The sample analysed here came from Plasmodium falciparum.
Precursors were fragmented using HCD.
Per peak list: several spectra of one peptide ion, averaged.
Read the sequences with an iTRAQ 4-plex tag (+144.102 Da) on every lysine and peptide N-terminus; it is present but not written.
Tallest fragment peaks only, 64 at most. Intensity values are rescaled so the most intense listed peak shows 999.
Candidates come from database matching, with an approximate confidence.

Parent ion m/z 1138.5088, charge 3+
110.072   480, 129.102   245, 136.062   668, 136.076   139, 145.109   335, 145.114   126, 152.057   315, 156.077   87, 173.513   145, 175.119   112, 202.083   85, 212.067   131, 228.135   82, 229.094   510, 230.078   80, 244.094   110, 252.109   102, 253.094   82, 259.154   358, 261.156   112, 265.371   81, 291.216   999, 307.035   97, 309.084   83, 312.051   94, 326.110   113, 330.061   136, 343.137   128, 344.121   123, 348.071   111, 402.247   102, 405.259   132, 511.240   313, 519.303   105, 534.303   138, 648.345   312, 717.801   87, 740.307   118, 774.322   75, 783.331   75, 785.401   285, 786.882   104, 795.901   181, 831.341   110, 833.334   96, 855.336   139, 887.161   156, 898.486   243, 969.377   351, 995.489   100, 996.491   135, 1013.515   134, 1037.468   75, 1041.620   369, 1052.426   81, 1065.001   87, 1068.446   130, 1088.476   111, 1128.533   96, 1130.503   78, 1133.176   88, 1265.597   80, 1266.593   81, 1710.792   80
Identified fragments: 291.216: y1; 534.303: y3; 648.345: y4; 785.401: y5; 898.486: y6; 1013.515: y7; 1128.533: y8; 1265.597: y9; 259.154: b1; 511.240: b3; 740.307: b5; 855.336: b6; 969.377: b7; 1068.446: b8; 774.322: b12 2+; 831.341: b13 2+; 402.247: y2-H2O; 996.491: y7-NH3; 786.882: y12-NH3 2+; 202.083: internal DN-CO; 228.135: internal IN; 229.094: internal NN; 230.078: internal DN; 244.094: internal NE; 252.109: internal HN; 253.094: internal HD; 343.137: internal NNN; 110.072: immonium H; 136.076: immonium Y; 145.109: tag ion; 1266.593: y9 iso1
Best hit: NHDNDDNVHNNNNYPINHDDLHNNEK
Conf.: very high
Modified residues: only the fixed ones
Formula: C134[13C]6H205N47[15N]2O52
Theoretical neutral mass: 3412.5045 Da